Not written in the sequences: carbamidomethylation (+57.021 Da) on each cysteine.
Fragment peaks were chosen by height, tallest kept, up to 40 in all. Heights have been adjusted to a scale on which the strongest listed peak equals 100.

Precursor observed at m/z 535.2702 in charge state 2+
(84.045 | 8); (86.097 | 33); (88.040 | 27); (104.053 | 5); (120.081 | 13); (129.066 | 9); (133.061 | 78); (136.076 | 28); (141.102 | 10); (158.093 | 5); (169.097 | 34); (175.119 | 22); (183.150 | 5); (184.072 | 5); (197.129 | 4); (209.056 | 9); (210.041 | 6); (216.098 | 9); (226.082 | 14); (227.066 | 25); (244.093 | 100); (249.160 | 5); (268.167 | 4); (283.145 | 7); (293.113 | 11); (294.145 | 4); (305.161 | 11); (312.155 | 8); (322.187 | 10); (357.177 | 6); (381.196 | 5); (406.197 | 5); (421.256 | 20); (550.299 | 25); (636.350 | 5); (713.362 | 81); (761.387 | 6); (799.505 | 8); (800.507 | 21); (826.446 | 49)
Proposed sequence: DQIYEVFR (confidence 99%)
Elemental formula: C49H72N12O15 | Calculated monoisotopic mass: 1068.5240 Da | Bonds covered: 6 of 7 | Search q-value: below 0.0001 | Order not shown by the fragments: D1-Q2
Fragment matches: imm. E-H2O at 84.045; imm. L/I at 86.097; a1+ at 88.040; imm. F at 120.081; imm. Y at 136.076; y1-NH3+ at 158.093; y1+ at 175.119; a2+ at 216.098; b2-H2O+ at 226.082; b2-NH3+ at 227.066; b2+ at 244.093; internal YE at 293.113; y2-NH3+ at 305.161; y2+ at 322.187; b3+ at 357.177; internal IYE at 406.197; y3+ at 421.256; y4+ at 550.299; y5+ at 713.362; y6+ at 826.446

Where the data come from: Apparently 1 µg total protein injected on a Q Exactive with a 12 cm column at room temperature; acetic acid may have been used in extraction. Cleavage enzyme: trypsin. The peptide ions were fragmented by HCD.